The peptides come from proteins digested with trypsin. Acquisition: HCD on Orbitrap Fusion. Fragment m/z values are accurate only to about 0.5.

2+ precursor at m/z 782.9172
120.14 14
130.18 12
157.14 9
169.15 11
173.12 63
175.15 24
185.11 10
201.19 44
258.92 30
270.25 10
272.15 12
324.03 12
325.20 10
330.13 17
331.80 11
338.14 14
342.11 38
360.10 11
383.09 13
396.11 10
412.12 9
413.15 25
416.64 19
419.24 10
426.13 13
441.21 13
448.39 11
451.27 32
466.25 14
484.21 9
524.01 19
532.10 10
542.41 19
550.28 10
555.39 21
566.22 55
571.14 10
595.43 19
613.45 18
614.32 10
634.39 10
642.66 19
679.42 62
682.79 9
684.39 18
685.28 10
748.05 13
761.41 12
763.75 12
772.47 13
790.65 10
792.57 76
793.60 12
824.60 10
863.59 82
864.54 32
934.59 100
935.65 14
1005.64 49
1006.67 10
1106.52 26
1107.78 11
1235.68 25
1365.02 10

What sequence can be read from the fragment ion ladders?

Neutral mass 1563.820 Da (precursor m/z 782.9172, 2+).

y ladder, starting at 19.018 for water plus a proton, read from the C-terminus:
y1 175.15: +156.13 = R
y2 338.14: +162.99 = Y
y3 451.27: +113.13 = L/I
y4 566.22: +114.95 = D
y5 679.42: +113.20 = L/I
y6 792.57: +113.15 = L/I
y7 863.59: +71.02 = A
y8 934.59: +71.00 = A
y9 1005.64: +71.05 = A
y10 1106.52: +100.88 = T
y11 1235.68: +129.16 = E
Gap between the last y ion and the whole peptide (MH+): 329.15 = a stretch of undetermined residues

b fragments, read from the N-terminus, starting with one proton (1.007):
b2 201.19: +200.18 = possibly A + E, or L/I + S, or T + V
b3 330.13: +128.94 = E

Sequence with mass gaps: [gap 200.18]EETAAALLDLYR. L stands for leucine or isoleucine, which have the same mass.

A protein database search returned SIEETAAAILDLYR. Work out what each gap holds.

The gap of 200.18 is SI, calculated 200.116.
Its calculated mass is 1563.814 Da, and the precursor gives 1563.820.

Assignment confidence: 0.99
Identified fragments: 157.14 [y1-H2O], 173.12 [a2], 175.15 [y1], 201.19 [b2], 330.13 [b3], 338.14 [y2], 441.21 [b4-H2O], 451.27 [y3], 566.22 [y4], 679.42 [y5], 684.39 [b7-H2O], 685.28 [b7-H2O 13C], 792.57 [y6], 793.60 [y6 13C], 863.59 [y7], 864.54 [y7 13C], 934.59 [y8], 935.65 [y8 13C], 1005.64 [y9], 1006.67 [y9 13C], 1106.52 [y10], 1235.68 [y11]